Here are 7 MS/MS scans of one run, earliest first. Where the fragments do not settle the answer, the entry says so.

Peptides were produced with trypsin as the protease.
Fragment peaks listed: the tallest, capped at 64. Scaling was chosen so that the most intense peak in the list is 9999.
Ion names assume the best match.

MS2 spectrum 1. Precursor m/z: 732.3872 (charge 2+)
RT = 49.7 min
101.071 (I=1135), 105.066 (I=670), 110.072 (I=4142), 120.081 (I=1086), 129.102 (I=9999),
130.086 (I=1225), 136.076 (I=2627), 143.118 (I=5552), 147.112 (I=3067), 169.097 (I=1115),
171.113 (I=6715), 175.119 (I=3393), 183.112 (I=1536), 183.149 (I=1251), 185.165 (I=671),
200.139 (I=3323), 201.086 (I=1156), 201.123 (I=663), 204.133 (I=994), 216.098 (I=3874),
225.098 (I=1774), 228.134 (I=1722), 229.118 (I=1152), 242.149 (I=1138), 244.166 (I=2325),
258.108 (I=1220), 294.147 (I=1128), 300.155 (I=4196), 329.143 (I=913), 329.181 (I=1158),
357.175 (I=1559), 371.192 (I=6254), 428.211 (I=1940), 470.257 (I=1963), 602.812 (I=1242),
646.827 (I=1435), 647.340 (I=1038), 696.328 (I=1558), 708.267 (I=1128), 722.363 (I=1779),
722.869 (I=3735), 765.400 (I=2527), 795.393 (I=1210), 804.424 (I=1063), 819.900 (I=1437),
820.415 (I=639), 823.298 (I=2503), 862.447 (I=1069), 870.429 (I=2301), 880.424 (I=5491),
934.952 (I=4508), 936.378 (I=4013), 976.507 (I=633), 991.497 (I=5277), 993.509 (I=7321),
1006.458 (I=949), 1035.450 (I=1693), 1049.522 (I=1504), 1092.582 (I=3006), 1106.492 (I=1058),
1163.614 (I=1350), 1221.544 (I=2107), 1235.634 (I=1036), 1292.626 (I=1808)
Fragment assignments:
- 175.119: y1 +R
- 765.400: y7
- 880.424: y8 +D
- 993.509: y9 +I
- 1092.582: y10 +V
- 1163.614: y11 +A
- 646.827: y12^2 +E
- 171.113: b2 +AV
- 300.155: b3 +E
- 371.192: b4 +A
- 470.257: b5 +V
- 795.393: b8-NH3
- 143.118: a2
- 120.081: immonium F
Ranking:
- AVEAVIDNGSFGKR at M+1	0.99
Intensity explained: 35%
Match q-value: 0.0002
Order taken from the database: A1-V2, N8-K13

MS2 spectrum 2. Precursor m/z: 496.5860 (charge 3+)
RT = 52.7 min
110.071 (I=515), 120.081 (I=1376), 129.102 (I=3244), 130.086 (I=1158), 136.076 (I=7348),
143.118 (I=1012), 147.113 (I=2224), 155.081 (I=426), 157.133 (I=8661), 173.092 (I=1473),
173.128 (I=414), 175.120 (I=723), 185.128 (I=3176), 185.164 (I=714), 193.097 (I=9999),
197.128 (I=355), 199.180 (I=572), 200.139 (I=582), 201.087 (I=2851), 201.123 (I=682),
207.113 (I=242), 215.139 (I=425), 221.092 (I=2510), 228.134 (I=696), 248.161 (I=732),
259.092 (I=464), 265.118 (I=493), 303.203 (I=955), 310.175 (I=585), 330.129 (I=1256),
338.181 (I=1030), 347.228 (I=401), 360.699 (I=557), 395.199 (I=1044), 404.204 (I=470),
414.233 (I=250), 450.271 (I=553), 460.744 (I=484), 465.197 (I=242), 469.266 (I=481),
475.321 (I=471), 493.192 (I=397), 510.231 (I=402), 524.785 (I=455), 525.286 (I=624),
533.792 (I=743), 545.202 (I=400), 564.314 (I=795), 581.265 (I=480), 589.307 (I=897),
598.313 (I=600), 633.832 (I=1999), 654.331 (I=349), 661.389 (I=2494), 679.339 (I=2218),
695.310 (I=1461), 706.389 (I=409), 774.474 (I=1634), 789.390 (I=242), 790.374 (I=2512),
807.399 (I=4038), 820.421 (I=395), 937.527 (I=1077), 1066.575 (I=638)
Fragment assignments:
- 147.113: y1 +K
- 248.161: y2 +T
- 347.228: y3 +V
- 475.321: y4 +K
- 661.389: y6 +GE
- 774.474: y7 +L
- 937.527: y8 +Y
- 469.266: y8^2
- 1066.575: y9 +E
- 533.792: y9^2
- 598.313: y10^2 +E
- 633.832: y11^2 +A
- 221.092: b2 +GY
- 129.102: y1-H2O
- 130.086: y1-NH3
- 524.785: y9-H2O^2
- 589.307: y10-H2O^2
- 193.097: a2
- 173.092: AE-CO internal
- 173.128: VT-CO internal
- 201.087: AE internal
- 201.123: VT internal
- 259.092: EE internal
- 330.129: AEE internal
- 414.233: GEKV internal
- 493.192: YAEE internal
- 136.076: immonium Y
- 525.286: y9-H2O^2 13C
Ranking:
- GYAEEYLGEKVTK at M+1	0.99
Intensity explained: 55%
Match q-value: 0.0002
Order taken from the database: G1-Y2, G8-E9

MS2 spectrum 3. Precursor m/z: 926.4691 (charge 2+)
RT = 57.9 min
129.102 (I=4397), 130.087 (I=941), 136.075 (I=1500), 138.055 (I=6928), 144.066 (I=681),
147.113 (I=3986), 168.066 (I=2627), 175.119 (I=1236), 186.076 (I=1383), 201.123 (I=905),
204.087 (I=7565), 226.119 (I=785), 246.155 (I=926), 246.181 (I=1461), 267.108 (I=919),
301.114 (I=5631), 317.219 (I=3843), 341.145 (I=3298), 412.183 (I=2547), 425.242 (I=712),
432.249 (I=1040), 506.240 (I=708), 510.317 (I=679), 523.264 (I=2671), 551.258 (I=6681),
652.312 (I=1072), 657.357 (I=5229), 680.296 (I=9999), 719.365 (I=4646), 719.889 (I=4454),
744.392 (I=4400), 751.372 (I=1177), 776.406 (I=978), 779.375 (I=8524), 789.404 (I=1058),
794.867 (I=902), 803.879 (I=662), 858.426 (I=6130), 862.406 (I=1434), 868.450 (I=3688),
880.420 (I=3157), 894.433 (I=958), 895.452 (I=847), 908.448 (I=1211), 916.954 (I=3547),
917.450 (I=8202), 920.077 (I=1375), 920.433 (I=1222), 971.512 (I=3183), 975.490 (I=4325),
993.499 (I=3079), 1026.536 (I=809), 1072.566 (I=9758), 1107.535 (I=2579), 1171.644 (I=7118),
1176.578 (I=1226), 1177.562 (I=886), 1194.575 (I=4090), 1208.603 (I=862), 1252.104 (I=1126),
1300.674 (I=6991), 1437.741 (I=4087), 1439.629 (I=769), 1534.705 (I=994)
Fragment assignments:
- 147.113: y1 +K
- 246.181: y2 +V
- 317.219: y3 +A
- 432.249: y4 +D
- 657.357: y6 +PQ
- 744.392: y7 +S
- 858.426: y8 +N
- 971.512: y9 +I
- 1072.566: y10 +T
- 1171.644: y11 +V
- 1300.674: y12 +E
- 1437.741: y13 +H
- 719.365: y13^2
- 868.450: y16^2 +GQL
- 301.114: b3 +DGQ
- 551.258: b5 +LH
- 680.296: b6 +E
- 779.375: b7 +V
- 880.420: b8 +T
- 993.499: b9 +I
- 1107.535: b10 +N
- 1194.575: b11 +S
- 1534.705: b14 +PQD
- 129.102: y1-H2O
- 130.087: y1-NH3
- 862.406: b8-H2O
- 975.490: b9-H2O
- 1176.578: b11-H2O
- 1177.562: b11-NH3
- 794.867: b15-NH3^2
- 523.264: a5
- 751.372: a7
- 916.954: parent-H2O^2
- 917.450: parent-NH3^2
- 201.123: VT internal
- 226.119: PQ internal
- 267.108: HE internal
- 341.145: PQD internal
- 412.183: PQDA internal
Ranking:
- DGQLHEVTINSPQDAVK at M+1	0.99
Intensity explained: 78%
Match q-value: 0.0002
Order taken from the database: G2-Q3, P12-Q13

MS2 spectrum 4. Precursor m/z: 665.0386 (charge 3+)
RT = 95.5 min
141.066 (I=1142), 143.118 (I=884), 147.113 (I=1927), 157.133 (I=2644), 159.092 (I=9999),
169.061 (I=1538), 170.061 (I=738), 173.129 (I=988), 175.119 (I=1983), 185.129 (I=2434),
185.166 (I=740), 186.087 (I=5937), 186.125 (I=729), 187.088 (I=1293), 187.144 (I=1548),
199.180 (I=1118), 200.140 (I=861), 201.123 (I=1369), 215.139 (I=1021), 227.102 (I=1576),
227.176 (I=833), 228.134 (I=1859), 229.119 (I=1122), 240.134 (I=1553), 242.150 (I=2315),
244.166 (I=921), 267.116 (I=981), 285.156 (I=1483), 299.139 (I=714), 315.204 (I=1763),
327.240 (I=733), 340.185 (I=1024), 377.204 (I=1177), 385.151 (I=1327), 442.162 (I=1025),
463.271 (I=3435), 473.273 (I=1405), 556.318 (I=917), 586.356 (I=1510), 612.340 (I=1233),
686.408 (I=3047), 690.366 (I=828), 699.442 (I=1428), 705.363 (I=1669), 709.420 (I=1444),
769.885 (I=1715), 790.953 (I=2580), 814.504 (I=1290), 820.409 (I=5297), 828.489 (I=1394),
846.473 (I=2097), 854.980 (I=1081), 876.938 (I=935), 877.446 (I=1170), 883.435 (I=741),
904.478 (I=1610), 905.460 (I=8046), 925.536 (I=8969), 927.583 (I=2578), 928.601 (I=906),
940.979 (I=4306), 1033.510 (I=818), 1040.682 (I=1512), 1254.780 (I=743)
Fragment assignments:
- 147.113: y1 +K
- 686.408: y6
- 814.504: y7 +K
- 927.583: y8 +L
- 1040.682: y9 +I
- 1254.780: y11 +DV
- 709.420: y12^2 +Y
- 790.953: y13^2 +Y
- 854.980: y14^2 +Q
- 186.087: b2 +AN
- 285.156: b3 +V
- 846.473: y14-NH3^2
- 169.061: b2-NH3
- 442.162: YYD internal
- 187.088: b2 13C
Ranking:
- ANVQYYDVILKPVVTE(me)K	0.30
- something unlisted	0.70

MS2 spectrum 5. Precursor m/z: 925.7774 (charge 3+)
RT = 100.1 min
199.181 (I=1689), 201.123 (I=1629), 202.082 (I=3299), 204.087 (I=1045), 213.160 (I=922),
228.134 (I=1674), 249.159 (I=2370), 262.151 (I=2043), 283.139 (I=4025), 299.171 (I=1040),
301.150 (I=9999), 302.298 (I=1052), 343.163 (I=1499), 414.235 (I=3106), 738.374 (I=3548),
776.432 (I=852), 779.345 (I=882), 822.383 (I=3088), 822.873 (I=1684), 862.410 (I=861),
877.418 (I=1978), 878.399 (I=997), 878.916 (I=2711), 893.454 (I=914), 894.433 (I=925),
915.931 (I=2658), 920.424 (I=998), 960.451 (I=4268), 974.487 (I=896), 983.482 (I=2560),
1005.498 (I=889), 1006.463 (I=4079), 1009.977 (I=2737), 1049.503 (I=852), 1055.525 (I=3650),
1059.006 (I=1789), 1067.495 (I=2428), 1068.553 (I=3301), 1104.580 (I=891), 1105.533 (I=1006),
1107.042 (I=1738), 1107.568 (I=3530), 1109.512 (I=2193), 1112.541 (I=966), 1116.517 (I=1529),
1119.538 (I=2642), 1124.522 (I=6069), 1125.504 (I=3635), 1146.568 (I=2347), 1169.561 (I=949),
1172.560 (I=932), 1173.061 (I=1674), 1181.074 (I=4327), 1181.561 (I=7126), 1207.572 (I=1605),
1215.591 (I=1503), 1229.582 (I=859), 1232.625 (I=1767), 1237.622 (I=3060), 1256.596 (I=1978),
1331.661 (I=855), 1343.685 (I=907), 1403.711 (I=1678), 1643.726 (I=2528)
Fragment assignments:
- 262.151: y2 +SR
- 877.418: y7
- 1006.463: y8 +E
- 1119.538: y9 +I
- 1256.596: y10 +H
- 1643.726: y14
- 822.383: y14^2
- 878.916: y15^2 +L
- 960.451: y16^2 +Y
- 1009.977: y17^2 +V
- 1067.495: y18^2 +D
- 1124.522: y19^2 +N
- 1181.074: y20^2 +L
- 202.082: b2 +NS
- 301.150: b3 +V
- 414.235: b4 +I
- 1172.560: y20-NH3^2
- 283.139: b3-H2O
- 738.374: b7-H2O
- 213.160: VI internal
- 228.134: LN internal
- 343.163: LND internal
- 1173.061: y20-NH3^2 13C
Ranking:
- NSVILNDVYLGDNTHIENC(cam)IVESR at M+1	0.80
- NSVILN(deam)DVYLGDNTHIENC(cam)IVESR	0.05
Deamidation and a 13C precursor both add about 1 Da.

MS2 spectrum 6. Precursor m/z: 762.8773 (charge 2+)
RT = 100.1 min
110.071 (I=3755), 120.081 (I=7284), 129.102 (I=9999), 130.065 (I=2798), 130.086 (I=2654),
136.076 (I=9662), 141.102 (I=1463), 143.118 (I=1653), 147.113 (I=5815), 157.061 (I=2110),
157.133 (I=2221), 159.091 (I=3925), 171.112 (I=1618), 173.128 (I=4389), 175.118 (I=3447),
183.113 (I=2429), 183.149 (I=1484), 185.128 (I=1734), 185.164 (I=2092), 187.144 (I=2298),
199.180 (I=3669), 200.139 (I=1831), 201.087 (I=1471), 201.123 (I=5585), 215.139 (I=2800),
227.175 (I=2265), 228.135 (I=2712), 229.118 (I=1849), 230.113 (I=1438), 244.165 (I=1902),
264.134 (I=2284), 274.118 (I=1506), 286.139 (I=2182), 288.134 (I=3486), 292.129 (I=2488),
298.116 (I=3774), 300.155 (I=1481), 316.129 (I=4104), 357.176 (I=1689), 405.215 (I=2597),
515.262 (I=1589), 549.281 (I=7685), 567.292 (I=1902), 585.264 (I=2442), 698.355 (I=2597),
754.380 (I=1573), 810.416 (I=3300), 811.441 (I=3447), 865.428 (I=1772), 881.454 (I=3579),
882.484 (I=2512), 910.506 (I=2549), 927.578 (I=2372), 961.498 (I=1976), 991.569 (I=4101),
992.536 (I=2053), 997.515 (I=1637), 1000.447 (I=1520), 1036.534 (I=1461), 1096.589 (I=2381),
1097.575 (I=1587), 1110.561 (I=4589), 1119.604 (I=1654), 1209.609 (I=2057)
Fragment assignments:
- 147.113: y1 +K
- 567.292: y4 +W(ox)FA
- 810.416: y7 +SGV
- 881.454: y8 +A
- 1110.561: y10 +TQ
- 698.355: y12^2 +WV
- 316.129: b2 +EW
- 129.102: y1-H2O
- 130.086: y1-NH3
- 200.139: y2-H2O
- 201.123: y2-NH3
- 549.281: y4-H2O
- 298.116: b2-H2O
- 288.134: a2
- 515.262: WVTQ internal
- 120.081: immonium F
- 159.091: immonium W
Ranking:
- EWVTQASGVW(ox)FAK	0.75
- something unlisted	0.25

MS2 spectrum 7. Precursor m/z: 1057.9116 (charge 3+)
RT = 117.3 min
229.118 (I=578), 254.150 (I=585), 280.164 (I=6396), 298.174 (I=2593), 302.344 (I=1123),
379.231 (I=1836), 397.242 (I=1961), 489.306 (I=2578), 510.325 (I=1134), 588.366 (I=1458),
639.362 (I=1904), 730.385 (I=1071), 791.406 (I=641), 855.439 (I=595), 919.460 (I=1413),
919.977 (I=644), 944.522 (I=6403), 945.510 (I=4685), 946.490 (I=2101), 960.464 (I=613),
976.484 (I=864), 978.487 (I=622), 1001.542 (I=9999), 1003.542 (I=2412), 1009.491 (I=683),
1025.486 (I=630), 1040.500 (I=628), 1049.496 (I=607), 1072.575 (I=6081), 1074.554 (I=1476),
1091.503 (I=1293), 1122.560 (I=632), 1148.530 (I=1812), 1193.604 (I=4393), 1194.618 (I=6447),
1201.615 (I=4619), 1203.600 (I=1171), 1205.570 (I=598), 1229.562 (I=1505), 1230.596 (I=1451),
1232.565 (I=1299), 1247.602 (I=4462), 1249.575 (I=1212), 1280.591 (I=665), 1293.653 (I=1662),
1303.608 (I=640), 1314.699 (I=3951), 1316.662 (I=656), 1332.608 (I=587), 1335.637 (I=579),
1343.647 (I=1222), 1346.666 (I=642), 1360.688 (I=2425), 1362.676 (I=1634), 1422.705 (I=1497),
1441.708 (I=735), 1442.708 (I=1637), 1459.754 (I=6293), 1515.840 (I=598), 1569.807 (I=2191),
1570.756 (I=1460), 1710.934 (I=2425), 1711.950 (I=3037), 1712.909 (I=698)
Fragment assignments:
- 489.306: y4
- 588.366: y5 +V
- 944.522: y8 +PC(cam)V
- 1001.542: y9 +G
- 1072.575: y10 +A
- 1201.615: y11 +E
- 1314.699: y12 +L
- 1710.934: y16
- 791.406: b7
- 976.484: b9 +NA
- 1091.503: b10 +D
- 1148.530: b11 +G
- 1247.602: b12 +V
- 1360.688: b13 +L
- 1459.754: b14 +V
- 1343.647: b13-NH3
- 1442.708: b14-NH3
- 280.164: PVT-H2O internal
- 298.174: PVT internal
- 397.242: VPVT internal
- 510.325: PVTVL internal
- 1711.950: y16 13C
Ranking:
- IGMTQIFNADGVLVPVTVLEAGPC(cam)VVTQIK at M+2	0.90
Intensity explained: 56%
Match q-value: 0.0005
Order taken from the database: I1-F7, N8-A9, P15-V18, P23-V25, T27-K30